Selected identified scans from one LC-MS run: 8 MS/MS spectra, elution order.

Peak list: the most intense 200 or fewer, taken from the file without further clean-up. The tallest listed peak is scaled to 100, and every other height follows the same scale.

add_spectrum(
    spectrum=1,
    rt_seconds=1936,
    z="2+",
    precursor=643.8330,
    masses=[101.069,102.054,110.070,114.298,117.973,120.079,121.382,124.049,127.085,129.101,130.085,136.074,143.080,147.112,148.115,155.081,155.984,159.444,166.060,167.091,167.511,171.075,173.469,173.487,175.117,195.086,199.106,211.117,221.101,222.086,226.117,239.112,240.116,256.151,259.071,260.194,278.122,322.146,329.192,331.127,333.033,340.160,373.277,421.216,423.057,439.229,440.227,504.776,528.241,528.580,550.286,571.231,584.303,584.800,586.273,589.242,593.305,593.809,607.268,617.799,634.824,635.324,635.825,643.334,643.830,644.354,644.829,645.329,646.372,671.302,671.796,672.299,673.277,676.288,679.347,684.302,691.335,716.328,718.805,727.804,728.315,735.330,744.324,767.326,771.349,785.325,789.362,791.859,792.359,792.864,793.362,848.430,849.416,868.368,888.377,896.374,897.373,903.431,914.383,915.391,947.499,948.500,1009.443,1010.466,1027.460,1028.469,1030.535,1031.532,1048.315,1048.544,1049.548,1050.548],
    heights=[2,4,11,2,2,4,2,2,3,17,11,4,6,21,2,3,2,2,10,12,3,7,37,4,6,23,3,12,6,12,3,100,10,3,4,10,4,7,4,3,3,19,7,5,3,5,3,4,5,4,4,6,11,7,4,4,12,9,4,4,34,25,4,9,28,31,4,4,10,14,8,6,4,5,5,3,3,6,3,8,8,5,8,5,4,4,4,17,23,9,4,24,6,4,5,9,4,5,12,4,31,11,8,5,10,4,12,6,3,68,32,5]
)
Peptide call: THTVSDGSELIK
Est. probability: 0.99
Protein: Prostaglandin reductase 1 (H4Q32_001730, A0ABQ8MLQ4); Observed mass: 1285.651 Da
Explained peaks: b2 at 239.112, y10 at 1048.544, p-H2O++ at 634.824, y10 iso1 at 1049.548, y9 at 947.499, p++ at 643.830, p-H2O++ iso1 at 635.324, y8 at 848.430, y1 at 147.112, b3 at 340.160, y1-H2O at 129.101, a2 at 211.117, y10-H2O at 1030.535, b9 at 914.383, y11++ at 593.305, H immonium at 110.070, y1-NH3 at 130.085, y9 iso1 at 948.500, y11-H2O++ at 584.303, b2 iso1 at 240.116, b10 at 1027.460, y2 at 260.194, y6 at 646.372, b9-H2O at 896.374, y11++ iso1 at 593.809, b10-H2O at 1009.443, y11-H2O++ iso1 at 584.800, y3 at 373.277, b3-H2O at 322.146, y10-H2O iso1 at 1031.532, b2-H2O at 221.101, b4-H2O at 421.216, y10 iso2 at 1050.548, b4 at 439.229, b8-H2O at 767.326, b10 iso1 at 1028.469, p-H2O++ iso2 at 635.825, E immonium at 102.054, b9-H2O iso1 at 897.373, b9 iso1 at 915.391, y1 iso1 at 148.115

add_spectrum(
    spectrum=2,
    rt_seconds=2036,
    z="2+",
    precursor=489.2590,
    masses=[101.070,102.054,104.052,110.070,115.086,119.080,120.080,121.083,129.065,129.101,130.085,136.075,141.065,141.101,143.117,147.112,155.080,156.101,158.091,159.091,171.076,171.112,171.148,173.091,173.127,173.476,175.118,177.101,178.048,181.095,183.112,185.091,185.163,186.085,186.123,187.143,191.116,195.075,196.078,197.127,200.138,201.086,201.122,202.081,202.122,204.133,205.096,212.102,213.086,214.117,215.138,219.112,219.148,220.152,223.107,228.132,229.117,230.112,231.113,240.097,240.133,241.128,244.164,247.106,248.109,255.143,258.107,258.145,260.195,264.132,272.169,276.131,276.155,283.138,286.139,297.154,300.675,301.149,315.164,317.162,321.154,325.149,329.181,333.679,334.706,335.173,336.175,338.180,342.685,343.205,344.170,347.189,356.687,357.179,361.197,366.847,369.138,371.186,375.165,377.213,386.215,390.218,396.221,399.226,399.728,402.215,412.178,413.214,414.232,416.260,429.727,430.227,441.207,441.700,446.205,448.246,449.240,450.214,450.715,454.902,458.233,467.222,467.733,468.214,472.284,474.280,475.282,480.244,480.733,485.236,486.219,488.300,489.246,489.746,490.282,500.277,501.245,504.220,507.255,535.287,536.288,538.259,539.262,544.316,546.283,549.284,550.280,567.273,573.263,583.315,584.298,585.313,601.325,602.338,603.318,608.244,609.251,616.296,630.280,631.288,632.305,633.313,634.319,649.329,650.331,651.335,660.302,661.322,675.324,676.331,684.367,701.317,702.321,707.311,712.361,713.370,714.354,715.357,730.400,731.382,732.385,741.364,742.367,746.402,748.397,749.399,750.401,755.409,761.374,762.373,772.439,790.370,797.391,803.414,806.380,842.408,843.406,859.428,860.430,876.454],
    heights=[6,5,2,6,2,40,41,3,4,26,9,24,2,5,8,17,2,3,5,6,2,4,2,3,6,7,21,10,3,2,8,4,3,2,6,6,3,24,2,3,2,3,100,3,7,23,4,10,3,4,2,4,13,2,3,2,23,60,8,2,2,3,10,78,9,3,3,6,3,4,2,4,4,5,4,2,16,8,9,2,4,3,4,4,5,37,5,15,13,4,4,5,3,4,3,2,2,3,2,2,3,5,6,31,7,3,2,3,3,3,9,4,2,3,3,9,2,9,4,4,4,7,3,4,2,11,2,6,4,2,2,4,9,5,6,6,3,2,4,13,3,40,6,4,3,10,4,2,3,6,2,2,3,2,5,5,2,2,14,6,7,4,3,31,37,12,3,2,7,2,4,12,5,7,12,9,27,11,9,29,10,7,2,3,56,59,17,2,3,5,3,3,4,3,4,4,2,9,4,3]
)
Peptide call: TQVNSIMGK
Est. probability: 0.99
Protein: Reticulon (ROHU_036998, A0A498M998); Observed mass: 976.503 Da
Explained peaks: b2 at 230.112, y7 at 748.397, y3 at 335.173, y6 at 649.329, y1-H2O at 129.101, y2 at 204.133, y1 at 147.112, y5 at 535.287, b2-H2O at 212.102, int NSI at 315.164, y8-H2O++ at 429.727, y8-NH3 at 859.428, y1-NH3 at 130.085, int VNS at 301.149, b2 iso1 at 231.113, y6-NH3 at 632.305, Q immonium at 101.070, p-H2O++ at 480.244, y2-H2O at 186.123, int VNS-H2O at 283.138, y3 iso1 at 336.175, y8-NH3 iso1 at 860.430, y8-H2O++ iso1 at 430.227, b3 at 329.181, y6-NH3 iso1 at 633.313, y5 iso1 at 536.288, b2-NH3 at 213.086, int VNSI at 414.232, y8 at 876.454, y6-NH3 iso2 at 634.319, int NSIM at 446.205, int NSI-H2O at 297.154, M immonium at 104.052, y3-H2O at 317.162

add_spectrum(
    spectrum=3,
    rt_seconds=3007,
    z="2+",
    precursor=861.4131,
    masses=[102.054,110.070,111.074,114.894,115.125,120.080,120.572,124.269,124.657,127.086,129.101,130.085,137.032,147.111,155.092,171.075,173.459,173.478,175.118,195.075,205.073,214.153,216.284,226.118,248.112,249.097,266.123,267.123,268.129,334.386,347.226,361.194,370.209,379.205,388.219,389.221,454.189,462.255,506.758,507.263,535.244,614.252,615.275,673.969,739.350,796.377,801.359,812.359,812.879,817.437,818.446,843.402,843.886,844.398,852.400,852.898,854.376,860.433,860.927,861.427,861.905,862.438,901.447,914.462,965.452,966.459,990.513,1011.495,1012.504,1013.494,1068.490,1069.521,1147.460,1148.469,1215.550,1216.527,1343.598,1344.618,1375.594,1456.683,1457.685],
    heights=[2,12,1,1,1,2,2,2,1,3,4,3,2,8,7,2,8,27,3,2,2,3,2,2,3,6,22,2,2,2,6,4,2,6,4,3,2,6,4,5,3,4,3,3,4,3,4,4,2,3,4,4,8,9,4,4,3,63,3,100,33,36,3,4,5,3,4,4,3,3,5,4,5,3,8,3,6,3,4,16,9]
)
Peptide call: HQIQSYTC(+57.02)EIDSLK
Est. probability: 0.99
Observed mass: 1720.812 Da
Explained peaks: b2 at 266.123, y12 at 1456.683, H immonium at 110.070, y12 iso1 at 1457.685, y10 at 1215.550, y1 at 147.111, y3 at 347.226, b2-NH3 at 249.097, y4 at 462.255, b3 at 379.205, y11 at 1343.598, b4 at 507.263, y8 at 965.452, p-NH3++ at 852.898, y1-H2O at 129.101, b3-H2O at 361.194, b11 at 1375.594, b6-H2O at 739.350, p-H2O++ at 852.400, y1-NH3 at 130.085, y8 iso1 at 966.459, b2-H2O at 248.112, b2 iso1 at 267.123, E immonium at 102.054, H immonium iso1 at 111.074

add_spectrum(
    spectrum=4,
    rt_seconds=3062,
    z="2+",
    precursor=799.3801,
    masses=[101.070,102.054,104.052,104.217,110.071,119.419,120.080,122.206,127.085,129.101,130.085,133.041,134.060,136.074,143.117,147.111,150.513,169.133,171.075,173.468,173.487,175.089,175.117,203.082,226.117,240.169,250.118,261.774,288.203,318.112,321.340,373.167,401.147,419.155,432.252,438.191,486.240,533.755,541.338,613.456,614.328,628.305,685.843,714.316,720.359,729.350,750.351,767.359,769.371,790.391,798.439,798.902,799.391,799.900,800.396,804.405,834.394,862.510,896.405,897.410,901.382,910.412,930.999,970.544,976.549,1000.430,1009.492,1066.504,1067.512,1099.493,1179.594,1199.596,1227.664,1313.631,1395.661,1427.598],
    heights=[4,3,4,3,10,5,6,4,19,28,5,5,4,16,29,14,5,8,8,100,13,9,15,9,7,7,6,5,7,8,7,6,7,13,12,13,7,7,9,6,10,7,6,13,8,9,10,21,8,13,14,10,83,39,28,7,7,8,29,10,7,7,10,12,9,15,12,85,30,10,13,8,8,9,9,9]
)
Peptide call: AMDTLGLEYGDKER
Est. probability: 0.99
Protein: Guanine nucleotide-binding G(O) subunit alpha-like protein (ROHU_026336, A0A498MFQ9); Observed mass: 1596.746 Da
Explained peaks: y9 at 1066.504, y9 iso1 at 1067.512, y7 at 896.405, y6 at 767.359, Y immonium at 136.074, y1 at 175.117, b4 at 419.155, y10 at 1179.594, y8 at 1009.492, y3 at 432.252, y7 iso1 at 897.410, b2 at 203.082, a2 at 175.089, y12 at 1395.661, b3 at 318.112, b4-H2O at 401.147, y9++ at 533.755, int DKE at 373.167, M immonium at 104.052, E immonium at 102.054

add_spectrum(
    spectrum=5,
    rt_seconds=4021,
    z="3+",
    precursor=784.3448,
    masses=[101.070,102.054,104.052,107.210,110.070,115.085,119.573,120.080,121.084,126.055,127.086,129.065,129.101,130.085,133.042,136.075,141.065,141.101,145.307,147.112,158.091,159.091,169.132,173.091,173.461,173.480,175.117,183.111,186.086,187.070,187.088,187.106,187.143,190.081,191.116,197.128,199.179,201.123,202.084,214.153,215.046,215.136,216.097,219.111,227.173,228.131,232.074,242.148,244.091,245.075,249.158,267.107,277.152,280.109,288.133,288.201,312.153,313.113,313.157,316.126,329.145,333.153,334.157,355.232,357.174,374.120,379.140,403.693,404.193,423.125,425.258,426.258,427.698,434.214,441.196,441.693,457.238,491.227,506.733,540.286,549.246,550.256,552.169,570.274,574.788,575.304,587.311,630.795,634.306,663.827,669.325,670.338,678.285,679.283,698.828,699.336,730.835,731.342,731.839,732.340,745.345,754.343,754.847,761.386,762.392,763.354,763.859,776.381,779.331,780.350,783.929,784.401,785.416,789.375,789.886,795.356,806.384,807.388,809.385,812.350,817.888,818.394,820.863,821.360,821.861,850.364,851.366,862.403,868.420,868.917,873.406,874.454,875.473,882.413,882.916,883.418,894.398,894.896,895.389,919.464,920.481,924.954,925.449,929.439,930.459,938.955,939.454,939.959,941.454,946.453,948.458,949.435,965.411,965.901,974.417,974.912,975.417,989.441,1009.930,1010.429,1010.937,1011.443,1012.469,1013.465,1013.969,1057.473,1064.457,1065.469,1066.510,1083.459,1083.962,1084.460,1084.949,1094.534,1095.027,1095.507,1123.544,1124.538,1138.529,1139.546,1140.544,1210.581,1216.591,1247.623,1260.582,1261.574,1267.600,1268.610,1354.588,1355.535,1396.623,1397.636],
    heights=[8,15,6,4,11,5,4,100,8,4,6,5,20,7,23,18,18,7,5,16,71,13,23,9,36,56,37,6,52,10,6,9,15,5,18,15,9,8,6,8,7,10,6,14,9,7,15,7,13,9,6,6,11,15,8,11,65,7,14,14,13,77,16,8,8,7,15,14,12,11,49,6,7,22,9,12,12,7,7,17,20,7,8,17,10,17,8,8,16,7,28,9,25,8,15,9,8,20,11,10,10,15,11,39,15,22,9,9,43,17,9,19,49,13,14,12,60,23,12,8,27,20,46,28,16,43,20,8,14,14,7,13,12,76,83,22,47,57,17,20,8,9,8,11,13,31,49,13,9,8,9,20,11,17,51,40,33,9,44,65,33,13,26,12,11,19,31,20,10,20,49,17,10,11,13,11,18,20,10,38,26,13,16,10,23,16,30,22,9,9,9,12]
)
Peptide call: NAFAC(+57.02)FDEEGSGFIHEDHLR
Est. probability: 0.99
Protein: Myosin regulatory light polypeptide 9 (H4Q32_011666, A0ABQ8MKH2); Observed mass: 2350.013 Da
Explained peaks: F immonium at 120.080, b3 at 333.153, a2 at 158.091, y17++ iso1 at 1010.429, y6 at 806.384, y15++ iso1 at 894.896, b2 at 186.086, y16++ at 974.417, y3 at 425.258, y18++ iso1 at 1083.962, y15++ at 894.398, y14++ at 820.863, y17++ at 1009.930, y16++ iso1 at 974.912, y1 at 175.117, y16++ iso2 at 975.417, y17++ iso2 at 1010.937, y11 at 1267.600, y5 at 669.325, y14++ iso1 at 821.360, C(cam) immonium at 133.042, y6 iso1 at 807.388, y11 iso1 at 1268.610, y13++ at 763.354, y18++ at 1083.459, y9 iso1 at 1124.538, y7 at 919.464, y9 at 1123.544, y18++ iso2 at 1084.460, y4 at 540.286, y16-NH3++ at 965.901, y14++ iso2 at 821.861, y11++ at 634.306, b3 iso1 at 334.157, E immonium at 102.054, int FAC(+57.02) at 379.140, y12++ at 698.828, y13-H2O++ at 754.343, y6++ at 403.693, b3-NH3 at 316.126, y10 at 1210.581, y17++ iso3 at 1011.443, y6++ iso1 at 404.193, y13-H2O++ iso1 at 754.847, H immonium at 110.070, y2 at 288.201, y16-H2O++ at 965.411, y12++ iso1 at 699.336, y13++ iso1 at 763.859, F immonium iso1 at 121.084, y14-NH3++ at 812.350, int C(+57.02)FDE at 552.169, y3 iso1 at 426.258, b2 iso1 at 187.088

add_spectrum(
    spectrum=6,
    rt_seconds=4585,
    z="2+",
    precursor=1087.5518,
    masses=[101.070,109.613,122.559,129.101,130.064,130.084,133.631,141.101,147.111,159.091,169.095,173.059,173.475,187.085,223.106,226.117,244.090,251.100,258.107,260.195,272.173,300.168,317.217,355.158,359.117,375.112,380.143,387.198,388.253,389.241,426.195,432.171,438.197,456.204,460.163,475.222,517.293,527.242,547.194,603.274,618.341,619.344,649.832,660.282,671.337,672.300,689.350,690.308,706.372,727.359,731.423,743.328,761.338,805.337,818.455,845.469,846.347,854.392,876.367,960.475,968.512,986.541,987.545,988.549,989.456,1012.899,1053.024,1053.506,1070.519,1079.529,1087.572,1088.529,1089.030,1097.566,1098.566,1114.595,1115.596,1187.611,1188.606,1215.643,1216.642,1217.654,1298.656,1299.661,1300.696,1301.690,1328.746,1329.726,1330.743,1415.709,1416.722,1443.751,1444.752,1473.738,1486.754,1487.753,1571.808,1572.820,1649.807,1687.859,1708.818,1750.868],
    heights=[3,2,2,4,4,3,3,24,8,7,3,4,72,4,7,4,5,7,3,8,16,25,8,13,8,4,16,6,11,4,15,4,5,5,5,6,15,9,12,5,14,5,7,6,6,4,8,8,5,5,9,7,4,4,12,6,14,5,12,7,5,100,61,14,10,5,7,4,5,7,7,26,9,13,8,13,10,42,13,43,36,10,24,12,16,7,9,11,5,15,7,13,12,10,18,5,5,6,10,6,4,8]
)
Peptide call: IWSTDQDITQPASLTEAGLK
Est. probability: 0.99
Protein: Glutathione S-transferase kappa (ROHU_016791, A0A498NIZ5); Observed mass: 2173.089 Da
Explained peaks: y10 at 986.541, y10 iso1 at 987.545, y12 at 1215.643, y12 iso1 at 1216.642, b2 at 300.168, a2 at 272.173, y5 at 517.293, y10 iso2 at 988.549, b7 at 846.347, y6 at 618.341, y14 at 1443.751, y11 at 1114.595, y11-NH3 at 1097.566, y8 at 818.455, y14 iso1 at 1444.752, y4 at 388.253, y11 iso1 at 1115.596, y12 iso2 at 1217.654, y13 at 1328.746, y7 at 731.423, y11-NH3 iso1 at 1098.566, y2 at 260.195, int DQD at 359.117, y3 at 317.217, y1 at 147.111, W immonium at 159.091, y15 iso1 at 1572.820, b3 at 387.198, b5 at 603.274, y15 at 1571.808, int TDQD at 460.163, y6 iso1 at 619.344, int STDQ at 432.171, y1-H2O at 129.101, int EAG at 258.107, y1-NH3 at 130.084, Q immonium at 101.070
Probable co-eluting peptide: APQETYADIGGLDSQIQEIK [z=2] - b2 at 169.095, b4 at 426.195, b5 at 527.242, b6 at 690.308, b7 at 761.338, y7 at 845.469, b8 at 876.367, y11 at 1187.611, y12 at 1300.696, y14 at 1486.754, y16 at 1750.868

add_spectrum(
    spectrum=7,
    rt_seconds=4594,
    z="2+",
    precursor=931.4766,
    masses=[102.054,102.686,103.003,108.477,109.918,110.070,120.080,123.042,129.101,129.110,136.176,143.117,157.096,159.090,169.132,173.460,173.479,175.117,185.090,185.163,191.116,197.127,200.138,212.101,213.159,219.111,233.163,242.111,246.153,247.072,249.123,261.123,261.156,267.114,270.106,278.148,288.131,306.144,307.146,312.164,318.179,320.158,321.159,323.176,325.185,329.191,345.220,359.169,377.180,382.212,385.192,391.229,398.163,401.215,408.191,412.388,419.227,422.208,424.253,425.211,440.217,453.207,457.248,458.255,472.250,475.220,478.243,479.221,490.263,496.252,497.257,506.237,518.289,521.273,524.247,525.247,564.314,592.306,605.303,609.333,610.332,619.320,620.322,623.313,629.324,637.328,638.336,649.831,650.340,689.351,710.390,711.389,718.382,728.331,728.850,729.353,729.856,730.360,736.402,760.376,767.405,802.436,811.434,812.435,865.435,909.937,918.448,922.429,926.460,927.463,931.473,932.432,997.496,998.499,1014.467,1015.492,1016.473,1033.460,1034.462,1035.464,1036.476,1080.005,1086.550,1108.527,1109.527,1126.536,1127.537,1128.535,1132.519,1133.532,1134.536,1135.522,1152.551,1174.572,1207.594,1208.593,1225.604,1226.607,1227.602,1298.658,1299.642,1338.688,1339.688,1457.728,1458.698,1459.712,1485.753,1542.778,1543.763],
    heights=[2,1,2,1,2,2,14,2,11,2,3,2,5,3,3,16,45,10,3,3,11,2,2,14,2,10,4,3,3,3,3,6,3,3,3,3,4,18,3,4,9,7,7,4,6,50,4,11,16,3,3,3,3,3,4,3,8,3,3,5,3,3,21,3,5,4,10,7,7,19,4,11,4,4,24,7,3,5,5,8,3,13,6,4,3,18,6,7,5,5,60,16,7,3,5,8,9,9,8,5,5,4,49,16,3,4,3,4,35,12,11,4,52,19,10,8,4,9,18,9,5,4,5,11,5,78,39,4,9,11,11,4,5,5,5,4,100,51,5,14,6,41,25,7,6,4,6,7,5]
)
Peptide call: AFTGFIVEADTPGVQPGR
Est. probability: 0.99
Protein: Medium-chain specific acyl-CoA dehydrogenase, mitochondrial (ROHU_033203, A0A498LBY9); Observed mass: 1860.939 Da
Explained peaks: y12 at 1225.604, y11 at 1126.536, y7 at 710.390, y10 at 997.496, y12 iso1 at 1226.607, y3 at 329.191, y8 at 811.434, y13 at 1338.688, y11 iso1 at 1127.537, y9 at 926.460, y13 iso1 at 1339.688, b5 at 524.247, y4 at 457.248, y10 iso1 at 998.499, a5 at 496.252, b6 at 637.328, int FTG at 306.144, y8 iso1 at 812.435, b4 at 377.180, y7 iso1 at 711.389, F immonium at 120.080, b6-H2O at 619.320, y9 iso1 at 927.463, b4-H2O at 359.169, b5-H2O at 506.237, a2 at 191.116, y11-H2O at 1108.527, int GV-CO at 129.101, b2 at 219.111, y1 at 175.117, int GFI at 318.179, b7 at 736.402, int TGFI at 419.227, a6 at 609.333, y15 at 1542.778, b7-H2O at 718.382, b3 at 320.158, b5 iso1 at 525.247, b6-H2O iso1 at 620.322, y14 at 1485.753, b6 iso1 at 638.336, int VQP at 325.185, int GV at 157.096, y11-H2O iso1 at 1109.527, b11 at 1152.551, y12-H2O at 1207.594, y12 iso2 at 1227.602, a5 iso1 at 497.257, y11 iso2 at 1128.535, int FTG-H2O at 288.131, int FI-CO at 233.163, y3-NH3 at 312.164, y12-H2O iso1 at 1208.593, int FTGF at 453.207, a6 iso1 at 610.332, int FTG iso1 at 307.146, b8 at 865.435, y4 iso1 at 458.255, int FT at 249.123, y4-NH3 at 440.217, int FI at 261.156, int IV-CO at 185.163, int IV at 213.159, E immonium at 102.054

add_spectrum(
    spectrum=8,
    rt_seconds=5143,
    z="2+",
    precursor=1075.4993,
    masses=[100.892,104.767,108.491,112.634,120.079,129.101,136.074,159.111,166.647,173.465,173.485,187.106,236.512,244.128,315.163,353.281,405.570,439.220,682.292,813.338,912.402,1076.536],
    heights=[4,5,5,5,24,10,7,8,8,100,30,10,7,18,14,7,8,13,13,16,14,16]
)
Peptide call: SVGAFFDENGTLVMDQYEK
Est. probability: 0.90
Observed mass: 2148.984 Da
Explained peaks: F immonium at 120.079, b3 at 244.128, y6 at 813.338, y7 at 912.402, b4 at 315.163, y5 at 682.292, y3 at 439.220, b2 at 187.106, y1-H2O at 129.101, a2 at 159.111, Y immonium at 136.074

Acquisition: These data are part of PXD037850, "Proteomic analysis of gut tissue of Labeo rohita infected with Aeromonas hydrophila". The sample derives from Labeo rohita. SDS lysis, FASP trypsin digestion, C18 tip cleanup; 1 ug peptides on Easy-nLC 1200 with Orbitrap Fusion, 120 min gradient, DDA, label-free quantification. Conditions of this sample: material: intestine tissue; treatment: vehicle (PBS injection); time: 48 hours post infection. Proteins were cut into peptides with trypsin. MS/MS on Orbitrap Fusion, fragmentation by HCD.